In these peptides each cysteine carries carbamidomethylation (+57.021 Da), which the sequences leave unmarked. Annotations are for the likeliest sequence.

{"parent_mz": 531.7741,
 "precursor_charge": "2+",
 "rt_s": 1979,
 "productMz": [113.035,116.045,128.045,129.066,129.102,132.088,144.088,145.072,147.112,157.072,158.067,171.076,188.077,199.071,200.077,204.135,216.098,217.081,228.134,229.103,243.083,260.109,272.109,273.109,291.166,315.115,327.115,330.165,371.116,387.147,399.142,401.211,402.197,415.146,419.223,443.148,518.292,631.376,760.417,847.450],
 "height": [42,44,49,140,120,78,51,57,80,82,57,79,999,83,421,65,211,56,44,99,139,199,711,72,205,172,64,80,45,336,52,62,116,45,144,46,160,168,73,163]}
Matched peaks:
- 147.11: y1 +K
- 204.14: y2 +G
- 291.17: y3 +S
- 419.22: y4 +Q
- 518.29: y5 +V
- 631.38: y6 +L
- 760.42: y7 +E
- 847.45: y8 +S
- 216.10: b2 +TN
- 129.10: y1-H2O
- 401.21: y4-H2O
- 402.20: y4-NH3
- 199.07: b2-NH3
- 415.15: b4-NH3
- 330.17: int SEL
Peptide: TNSELVQSGK [99%]
Modified residues: none
Error: -1.6 ppm
Bond coverage: 8 of 9
Precursor neutral mass: 1061.534 Da

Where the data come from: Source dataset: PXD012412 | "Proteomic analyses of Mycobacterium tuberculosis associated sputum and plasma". The study's record names Mycobacterium tuberculosis and Homo sapiens. Sample conditions: material: blood plasma; extract: FASP tryptic digest. For digestion, trypsin was used. The instrument in this experiment was Q Exactive; ions were fragmented by HCD.